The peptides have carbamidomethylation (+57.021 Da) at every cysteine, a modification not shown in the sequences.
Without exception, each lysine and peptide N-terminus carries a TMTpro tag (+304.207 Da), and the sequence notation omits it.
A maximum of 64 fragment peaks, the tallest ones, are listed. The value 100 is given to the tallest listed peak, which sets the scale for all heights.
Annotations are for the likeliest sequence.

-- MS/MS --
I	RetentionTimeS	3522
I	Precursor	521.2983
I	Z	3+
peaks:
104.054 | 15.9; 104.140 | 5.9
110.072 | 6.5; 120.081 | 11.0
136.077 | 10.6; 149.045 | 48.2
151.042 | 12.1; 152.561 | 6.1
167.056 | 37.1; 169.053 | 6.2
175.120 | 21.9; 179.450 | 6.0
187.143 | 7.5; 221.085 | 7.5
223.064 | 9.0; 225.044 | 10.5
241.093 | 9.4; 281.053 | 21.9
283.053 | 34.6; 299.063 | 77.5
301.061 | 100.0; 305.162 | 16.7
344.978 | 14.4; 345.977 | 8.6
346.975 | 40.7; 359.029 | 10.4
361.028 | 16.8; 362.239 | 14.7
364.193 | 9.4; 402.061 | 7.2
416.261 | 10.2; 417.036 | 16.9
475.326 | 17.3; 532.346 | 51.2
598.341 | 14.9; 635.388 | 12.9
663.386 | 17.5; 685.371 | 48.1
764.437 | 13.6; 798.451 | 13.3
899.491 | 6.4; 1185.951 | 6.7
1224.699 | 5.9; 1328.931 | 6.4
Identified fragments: 175.12 is y1+ +R, 598.34 is y4+ +YLF, 685.37 is y5+ +S, 798.45 is y6+ +L, 899.49 is y7+ +T, 362.24 is b1+ +G, 475.33 is b2+ +L, 532.35 is b3+ +G, 663.39 is b4+ +M, 764.44 is b5+ +T, 305.16 is y2-NH3+, 635.39 is a4+, 104.05 is immonium M, 120.08 is immonium F, 136.08 is immonium Y
Assignment: GLGMTLSYLFR (99%)
Chemical formula: C66[13C]7H117N15[15N]2O18S
Calculated mass: 1560.8659 Da
Mass error: +4.6 ppm
Backbone bonds with an ion: 8 of 10
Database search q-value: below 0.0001
Organism: Mus musculus
Measured neutral mass: 1560.873 Da
Order taken from the database: Y8-F10

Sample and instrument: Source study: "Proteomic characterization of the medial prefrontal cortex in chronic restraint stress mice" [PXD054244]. The sample is from Mus musculus. The sample: material: medial prefrontal cortex. Digestion of the proteins employed trypsin. Instrument: Orbitrap Fusion Lumos.